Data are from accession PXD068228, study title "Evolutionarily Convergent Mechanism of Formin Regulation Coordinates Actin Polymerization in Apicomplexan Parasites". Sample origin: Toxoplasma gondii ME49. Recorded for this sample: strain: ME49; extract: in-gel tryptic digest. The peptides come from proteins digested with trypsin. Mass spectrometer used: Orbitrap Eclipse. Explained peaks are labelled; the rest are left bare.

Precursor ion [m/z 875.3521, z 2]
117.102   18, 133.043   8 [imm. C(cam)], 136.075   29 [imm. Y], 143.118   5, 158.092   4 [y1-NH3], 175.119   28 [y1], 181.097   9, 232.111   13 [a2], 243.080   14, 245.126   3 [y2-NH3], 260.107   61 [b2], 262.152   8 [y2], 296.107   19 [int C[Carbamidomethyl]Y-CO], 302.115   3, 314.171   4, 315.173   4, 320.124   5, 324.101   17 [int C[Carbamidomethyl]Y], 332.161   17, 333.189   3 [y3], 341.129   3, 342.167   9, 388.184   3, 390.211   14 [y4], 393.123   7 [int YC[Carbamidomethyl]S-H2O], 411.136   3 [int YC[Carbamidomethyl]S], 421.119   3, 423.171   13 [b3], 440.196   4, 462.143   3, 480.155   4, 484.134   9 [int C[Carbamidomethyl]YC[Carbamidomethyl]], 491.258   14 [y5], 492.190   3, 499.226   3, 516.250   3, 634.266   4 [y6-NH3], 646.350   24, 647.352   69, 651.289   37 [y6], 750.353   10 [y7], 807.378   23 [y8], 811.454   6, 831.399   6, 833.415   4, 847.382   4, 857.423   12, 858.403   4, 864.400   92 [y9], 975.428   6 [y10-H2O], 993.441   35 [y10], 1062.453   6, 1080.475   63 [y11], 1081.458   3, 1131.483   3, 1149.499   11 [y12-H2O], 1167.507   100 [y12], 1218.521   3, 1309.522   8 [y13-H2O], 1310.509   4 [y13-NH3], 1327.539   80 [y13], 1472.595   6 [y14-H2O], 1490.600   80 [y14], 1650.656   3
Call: VC[Carbamidomethyl]YC[Carbamidomethyl]SSEGGVC[Carbamidomethyl]TGASR (prob. 99%)
Molecular formula: C67H108N22O27S3 | Error: -1.1 ppm | Share of listed intensity explained: 76% | Cleavages seen: 14 of 15 | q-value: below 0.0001 | Taxon: Toxoplasma gondii | Measured neutral mass: 1748.690 Da